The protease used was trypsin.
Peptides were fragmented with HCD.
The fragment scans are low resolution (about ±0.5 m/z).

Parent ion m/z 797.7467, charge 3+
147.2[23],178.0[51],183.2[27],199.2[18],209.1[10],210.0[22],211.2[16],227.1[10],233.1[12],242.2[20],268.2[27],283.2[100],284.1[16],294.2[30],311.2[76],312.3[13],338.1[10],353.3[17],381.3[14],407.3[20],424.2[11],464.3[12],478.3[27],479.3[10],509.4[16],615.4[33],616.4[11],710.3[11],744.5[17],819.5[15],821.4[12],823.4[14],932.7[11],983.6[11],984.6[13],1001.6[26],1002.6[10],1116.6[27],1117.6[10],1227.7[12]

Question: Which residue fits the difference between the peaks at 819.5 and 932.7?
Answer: Observed 113.2, residue mass 113.1, matched to leucine or isoleucine (L/I).

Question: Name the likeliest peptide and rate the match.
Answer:
#1 YFIKPLGLTNQDEQEHALFK, 0.99

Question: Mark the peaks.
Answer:
mz,ion
147.2,y1
294.2,y2
407.3,y3
478.3,y4
615.4,y5
744.5,y6
1001.6,y8
1116.6,y9
311.2,b2
424.2,b3
819.5,b7
932.7,b8
983.6,y8-H2O
283.2,a2
479.3,y4 isotope
616.4,y5 isotope
1002.6,y8 isotope
1117.6,y9 isotope

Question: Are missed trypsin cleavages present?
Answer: Zero.